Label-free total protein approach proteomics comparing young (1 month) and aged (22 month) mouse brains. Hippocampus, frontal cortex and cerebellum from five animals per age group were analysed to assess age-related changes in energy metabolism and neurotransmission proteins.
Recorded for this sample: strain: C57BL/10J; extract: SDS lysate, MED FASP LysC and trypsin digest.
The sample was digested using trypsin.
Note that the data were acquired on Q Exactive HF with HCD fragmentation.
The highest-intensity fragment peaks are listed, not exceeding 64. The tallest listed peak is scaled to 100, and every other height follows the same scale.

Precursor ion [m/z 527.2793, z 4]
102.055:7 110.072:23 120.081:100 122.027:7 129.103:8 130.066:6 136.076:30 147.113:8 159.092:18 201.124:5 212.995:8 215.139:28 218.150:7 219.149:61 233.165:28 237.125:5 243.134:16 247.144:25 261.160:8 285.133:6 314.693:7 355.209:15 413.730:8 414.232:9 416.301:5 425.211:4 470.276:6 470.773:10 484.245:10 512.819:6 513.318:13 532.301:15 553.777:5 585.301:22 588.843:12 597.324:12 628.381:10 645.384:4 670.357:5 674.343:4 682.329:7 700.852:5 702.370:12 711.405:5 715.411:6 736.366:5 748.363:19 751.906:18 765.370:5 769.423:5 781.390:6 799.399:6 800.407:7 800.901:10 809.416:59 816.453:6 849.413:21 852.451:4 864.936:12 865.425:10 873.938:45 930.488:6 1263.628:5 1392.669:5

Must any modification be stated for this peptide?
Yes, it carries deamidation on N5.

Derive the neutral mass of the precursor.
It comes to 2105.088 Da, via (m/z − 1.00728) × 4.

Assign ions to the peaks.
y1 147.113, y2 218.150, y3 355.209, y5 585.301, y6 748.363, y7 849.413, y7^2+ 425.211, y12^2+ 702.370, y13^2+ 751.906, y14^2+ 809.416, y15^2+ 873.938, y16^2+ 930.488, b2 247.144, b7 816.453, y1-18 129.103, y2-17 201.124, y14-18^2+ 800.407, y14-17^2+ 800.901, y15-18^2+ 864.936, y15-17^2+ 865.425, a2 219.149, internal LE-28 215.139, internal FL-28 233.165, internal LE 243.134, internal FL 261.160, E immonium 102.055, H immonium 110.072, F immonium 120.081, Y immonium 136.076

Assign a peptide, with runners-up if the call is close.
VFLEN(+0.98)VIRDAVTYTEHAK
Posterior probability: 99%

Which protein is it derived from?
Histone H4 (H4c1, P62806), residues 61 to 78 (other genes whose proteins hold it: 1).